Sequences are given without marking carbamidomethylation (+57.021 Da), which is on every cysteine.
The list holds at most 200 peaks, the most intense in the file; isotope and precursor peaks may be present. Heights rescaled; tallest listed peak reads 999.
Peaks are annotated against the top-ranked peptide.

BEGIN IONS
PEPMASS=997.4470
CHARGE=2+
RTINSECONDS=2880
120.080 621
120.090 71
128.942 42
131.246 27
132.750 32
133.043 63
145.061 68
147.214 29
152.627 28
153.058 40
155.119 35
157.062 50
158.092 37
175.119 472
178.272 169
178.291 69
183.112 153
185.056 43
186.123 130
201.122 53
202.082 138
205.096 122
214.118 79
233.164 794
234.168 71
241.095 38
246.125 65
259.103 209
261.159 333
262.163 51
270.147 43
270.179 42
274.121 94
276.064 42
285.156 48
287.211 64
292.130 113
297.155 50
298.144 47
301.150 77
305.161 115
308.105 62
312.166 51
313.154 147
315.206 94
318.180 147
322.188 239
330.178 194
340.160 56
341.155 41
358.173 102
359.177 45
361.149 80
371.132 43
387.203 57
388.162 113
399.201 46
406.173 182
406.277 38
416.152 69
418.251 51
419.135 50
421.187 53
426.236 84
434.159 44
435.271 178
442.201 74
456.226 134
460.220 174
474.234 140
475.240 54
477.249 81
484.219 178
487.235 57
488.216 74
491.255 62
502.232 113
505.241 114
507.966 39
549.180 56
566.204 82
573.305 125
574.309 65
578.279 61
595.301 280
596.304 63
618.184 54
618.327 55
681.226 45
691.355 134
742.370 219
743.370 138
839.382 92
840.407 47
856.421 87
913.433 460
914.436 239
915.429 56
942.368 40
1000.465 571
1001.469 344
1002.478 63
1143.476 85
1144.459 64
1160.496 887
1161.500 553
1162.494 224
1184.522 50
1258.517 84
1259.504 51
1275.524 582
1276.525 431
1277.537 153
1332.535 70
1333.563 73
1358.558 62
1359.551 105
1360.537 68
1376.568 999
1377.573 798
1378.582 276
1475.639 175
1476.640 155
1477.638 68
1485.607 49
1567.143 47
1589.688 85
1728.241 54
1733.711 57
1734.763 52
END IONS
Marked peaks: 175.12 is y1, 322.19 is y2, 435.27 is y3, 595.30 is y4, 742.37 is y5, 913.43 is y7, 1000.47 is y8, 1160.50 is y9, 1275.52 is y10, 1376.57 is y11, 1475.64 is y12, 1589.69 is y13, 261.16 is b2, 318.18 is b3, 618.33 is b6, 158.09 is y1-NH3, 305.16 is y2-NH3, 578.28 is y4-NH3, 839.38 is y6-NH3, 1143.48 is y9-NH3, 1358.56 is y11-H2O, 1359.55 is y11-NH3, 387.20 is b4-H2O, 502.23 is b5-NH3, 233.16 is a2, 145.06 is GS internal, 183.11 is VT-H2O internal, 186.12 is NV-CO internal, 201.12 is VT internal, 202.08 is SN internal, 205.10 is FG internal, 214.12 is NV internal, 241.10 is GSN-H2O internal, 246.13 is CL-CO internal, 259.10 is GSN internal, 274.12 is CL internal, 276.06 is DC internal, 292.13 is FGS internal, 301.15 is SNV internal, 308.11 is FC internal, 358.17 is GSNV internal, 406.17 is FGSN internal, 419.14 is CSGN internal, 421.19 is FCL internal, 120.08 is imm(F), 133.04 is imm(C(cam)), 234.17 is a2+i, 262.16 is b2+i, 359.18 is GSNV internal+i, 596.30 is y4+i, 743.37 is y5+i, 914.44 is y7+i, 1001.47 is y8+i, 1002.48 is y8+2i, 1161.50 is y9+i, 1162.49 is y9+2i, 1276.53 is y10+i, 1277.54 is y10+2i, 1377.57 is y11+i, 1378.58 is y11+2i, 1476.64 is y12+i, 1477.64 is y12+2i
Putative IDs:
* LFGSNVTDCSGNFCLFR | secure, 99%
Theoretical neutral mass: 1992.8822 Da
Precursor error: -1.4 ppm
Explained intensity: 74%
Bonds covered: 14 of 16
Taxon: Homo sapiens
Measured neutral mass: 1992.879 Da
Peptide ends: one end was not made by the enzyme

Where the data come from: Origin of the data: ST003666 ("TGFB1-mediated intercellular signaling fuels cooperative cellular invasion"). The sample is from Homo sapiens. The sample: material: conditioned medium; strain: leader subpopulation. Proteolysis was carried out with trypsin. Which instrument and fragmentation? Thermo Orbitrap Fusion Lumos Tribrid and HCD.